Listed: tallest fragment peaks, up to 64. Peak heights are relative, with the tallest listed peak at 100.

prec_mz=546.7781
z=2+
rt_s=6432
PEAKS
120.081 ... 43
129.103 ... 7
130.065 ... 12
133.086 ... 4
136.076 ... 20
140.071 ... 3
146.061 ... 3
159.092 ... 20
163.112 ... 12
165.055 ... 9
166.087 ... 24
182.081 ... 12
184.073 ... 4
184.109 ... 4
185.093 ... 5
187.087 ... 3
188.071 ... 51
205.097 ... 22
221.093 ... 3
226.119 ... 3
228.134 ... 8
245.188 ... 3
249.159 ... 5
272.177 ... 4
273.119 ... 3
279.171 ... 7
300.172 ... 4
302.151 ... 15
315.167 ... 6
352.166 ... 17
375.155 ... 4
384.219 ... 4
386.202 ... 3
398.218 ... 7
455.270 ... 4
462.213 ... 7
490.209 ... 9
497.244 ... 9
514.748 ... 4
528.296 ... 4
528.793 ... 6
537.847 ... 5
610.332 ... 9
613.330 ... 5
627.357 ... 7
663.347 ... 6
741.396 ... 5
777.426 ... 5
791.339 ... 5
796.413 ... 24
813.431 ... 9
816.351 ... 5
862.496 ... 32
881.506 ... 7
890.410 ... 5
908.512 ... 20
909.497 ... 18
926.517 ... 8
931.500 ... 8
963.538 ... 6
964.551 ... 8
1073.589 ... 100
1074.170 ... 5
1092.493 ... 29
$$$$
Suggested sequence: GTNLQVQFW
Estimated confidence: 99%
Elemental formula: C51H73N13O14 | Mass error: +1.5 ppm | Matched intensity: 18% | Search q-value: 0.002 | Protein match: Deoxyribonuclease-2-alpha (DNASE2, O00115) | Position in protein: 248-256 | Measured neutral mass: 1091.542 Da | Stretches of unproven order: G1-N3, Q5-V6
Peak identities: 205.097 (y1); 352.166 (y2); 273.119 (b3); 386.202 (b4); 613.330 (b6); 741.396 (b7); 187.087 (y1-H2O); 462.213 (y3-H2O); 120.081 (imm F); 159.092 (imm W)
Another precursor seems to contribute: QTGARIWLF (2+, m/z 546.30): 166.087 (y1); 279.171 (y2); 627.357 (b6); 813.431 (b7); 862.496 (y7); 926.517 (b8); 963.538 (y8)

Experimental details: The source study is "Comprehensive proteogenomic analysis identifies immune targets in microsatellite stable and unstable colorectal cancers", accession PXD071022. Species sampled: Homo sapiens. Conditions of this sample: material: primary tumor tissue (colon); clinical group: colorectal adenocarcinoma; extract: HLA class I peptides (W6/32 immunoprecipitation). The spectra come from peptides that were not subjected to protease digestion. Acquisition was done on Orbitrap Ascend.